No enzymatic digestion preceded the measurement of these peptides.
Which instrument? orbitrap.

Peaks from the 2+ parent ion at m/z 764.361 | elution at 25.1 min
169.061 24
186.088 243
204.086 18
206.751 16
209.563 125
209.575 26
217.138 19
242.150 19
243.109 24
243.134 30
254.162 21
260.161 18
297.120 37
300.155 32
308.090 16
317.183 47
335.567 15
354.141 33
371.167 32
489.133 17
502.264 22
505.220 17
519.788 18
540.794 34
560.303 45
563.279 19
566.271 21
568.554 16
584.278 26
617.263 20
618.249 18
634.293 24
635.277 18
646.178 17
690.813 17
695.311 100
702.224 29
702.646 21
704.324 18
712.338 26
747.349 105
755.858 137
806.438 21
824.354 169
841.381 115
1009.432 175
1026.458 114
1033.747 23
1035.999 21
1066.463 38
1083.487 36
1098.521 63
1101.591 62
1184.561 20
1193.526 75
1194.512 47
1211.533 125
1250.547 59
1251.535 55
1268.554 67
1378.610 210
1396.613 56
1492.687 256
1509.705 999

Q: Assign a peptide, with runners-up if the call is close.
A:
1. QPRSDGAEGQGQGQL (0.99)

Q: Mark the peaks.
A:
- int. GQ, 186.088
- y2-H2O, 242.150
- int. GQG, 243.109
- y2-NH3, 243.134
- int. PR, 254.162
- y2, 260.161
- y3-NH3, 300.155
- y3, 317.183
- int. GQGQ, 371.167
- y5, 502.264
- b10-NH3++, 505.220
- b5-H2O, 566.271
- b5, 584.278
- b7-NH3, 695.311
- b7, 712.338
- p-NH3++, 755.858
- b8-NH3, 824.354
- b8, 841.381
- b10-NH3, 1009.432
- b10, 1026.458
- b11-NH3, 1066.463
- b11, 1083.487
- b12-H2O, 1193.526
- b12-NH3, 1194.512
- b12, 1211.533
- b13-H2O, 1250.547
- b13-NH3, 1251.535
- b13, 1268.554
- b14-H2O, 1378.610
- b14, 1396.613

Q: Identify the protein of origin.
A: Nucleoporin NUP188 (NUP188, Q5SRE5), residues 795 to 809.

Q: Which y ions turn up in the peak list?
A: y2, y3 and y5.